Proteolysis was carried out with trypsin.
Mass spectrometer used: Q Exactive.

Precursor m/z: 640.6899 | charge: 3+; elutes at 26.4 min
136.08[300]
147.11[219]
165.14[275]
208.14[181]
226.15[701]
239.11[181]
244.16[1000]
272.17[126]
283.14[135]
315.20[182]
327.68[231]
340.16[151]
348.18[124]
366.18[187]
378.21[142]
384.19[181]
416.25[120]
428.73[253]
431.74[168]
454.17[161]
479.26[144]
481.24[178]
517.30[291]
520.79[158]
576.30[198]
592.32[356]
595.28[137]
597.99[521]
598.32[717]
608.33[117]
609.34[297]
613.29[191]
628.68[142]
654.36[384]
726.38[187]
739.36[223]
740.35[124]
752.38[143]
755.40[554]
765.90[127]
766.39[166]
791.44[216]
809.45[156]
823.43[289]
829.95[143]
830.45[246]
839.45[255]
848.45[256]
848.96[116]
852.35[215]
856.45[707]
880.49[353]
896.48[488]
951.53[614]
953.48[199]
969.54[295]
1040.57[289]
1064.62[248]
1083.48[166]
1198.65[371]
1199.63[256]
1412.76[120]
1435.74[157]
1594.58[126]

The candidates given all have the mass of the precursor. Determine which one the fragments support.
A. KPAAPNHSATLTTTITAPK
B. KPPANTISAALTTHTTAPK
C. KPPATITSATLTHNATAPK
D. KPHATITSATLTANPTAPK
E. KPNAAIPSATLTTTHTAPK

The answer is B. Per candidate, the matched b and y ions number 6 for A, 23 for B, 7 for C, 6 for D and 15 for E.

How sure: firm
Ions assigned: 147.11 y1, 208.14 b2-H2O, 226.15 b2, 239.11 internal TH, 244.16 y2, 283.14 internal PAN, 315.20 y3, 327.68 y6++, 340.16 internal TTH, 378.21 y7++, 384.19 internal PANT, 416.25 y4, 428.73 y8++, 431.74 b9-H2O++, 481.24 internal PPANT, 517.30 y5, 520.79 y10++, 597.99 y18+++, 598.32 y18+++ isotope, 609.34 b6, 654.36 y6, 755.40 y7, 791.44 b8-H2O, 809.45 b8, 829.95 b17-H2O++, 830.45 b17-NH3++, 839.45 y17-NH3++, 856.45 y8, 880.49 b9, 896.48 y18++, 951.53 b10, 969.54 y9, 1040.57 y10, 1064.62 b11, 1198.65 y12, 1412.76 y14